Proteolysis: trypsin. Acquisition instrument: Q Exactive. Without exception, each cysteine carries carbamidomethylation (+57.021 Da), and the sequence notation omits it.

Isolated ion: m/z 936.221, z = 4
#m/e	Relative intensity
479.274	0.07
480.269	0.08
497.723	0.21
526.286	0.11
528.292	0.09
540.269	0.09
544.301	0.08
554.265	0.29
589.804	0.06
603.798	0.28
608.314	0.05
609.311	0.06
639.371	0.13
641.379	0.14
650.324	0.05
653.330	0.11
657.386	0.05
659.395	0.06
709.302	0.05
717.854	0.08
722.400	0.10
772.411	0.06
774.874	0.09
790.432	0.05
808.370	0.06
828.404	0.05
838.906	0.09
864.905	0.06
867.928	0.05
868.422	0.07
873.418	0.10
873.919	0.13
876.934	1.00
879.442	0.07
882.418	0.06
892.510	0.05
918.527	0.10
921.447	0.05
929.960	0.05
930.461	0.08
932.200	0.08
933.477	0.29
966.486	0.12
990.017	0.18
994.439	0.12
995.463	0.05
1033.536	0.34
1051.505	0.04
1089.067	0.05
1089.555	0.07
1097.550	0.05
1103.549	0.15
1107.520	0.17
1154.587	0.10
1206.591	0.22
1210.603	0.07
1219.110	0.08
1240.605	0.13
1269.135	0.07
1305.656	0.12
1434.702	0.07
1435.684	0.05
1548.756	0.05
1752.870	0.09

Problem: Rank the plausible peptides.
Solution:
1. YAAEHHVADIVVENQSLLPSTQVHHSTSTSGSALR: high

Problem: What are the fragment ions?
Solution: 966.486 y10; 1103.549 y11; 1240.605 y12; 828.404 y16^2; 1752.870 y17; 876.934 y17^2; 933.477 y18^2; 990.017 y19^2; 1033.536 y20^2; 1154.587 y22^2; 1219.110 y23^2; 709.302 b6; 808.370 b7; 994.439 b9; 497.723 b9^2; 1107.520 b10; 554.265 b10^2; 1206.591 b11; 603.798 b11^2; 1305.656 b12; 653.330 b12^2; 1434.702 b13; 717.854 b13^2; 1548.756 b14; 774.874 b14^2; 838.906 b15^2; 882.418 b16^2; 867.928 y17-H2O^2; 868.422 y17-NH3^2; 1210.603 y23-NH3^2; 873.418 b16-H2O^2; 929.960 b17-H2O^2; 650.324 internal PSTQVH; 873.919 b16-H2O^2 isotope; 930.461 b17-H2O^2 isotope

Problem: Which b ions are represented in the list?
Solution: b6, b7, b9, b10, b11, b12, b13, b14, b15 and b16.

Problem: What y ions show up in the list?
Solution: y10, y11, y12, y16, y17, y18, y19, y20, y22 and y23.

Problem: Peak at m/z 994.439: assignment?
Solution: mz=994.439; ion=b9; description=the first 9 residues (YAAEHHVAD), charge 1+

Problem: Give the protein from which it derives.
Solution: Uncharacterized protein (C3747_136g108, A0A2V2W9E3, Trypanosoma cruzi), residues 168 to 202; the same sequence is also encoded elsewhere (other genes: 2).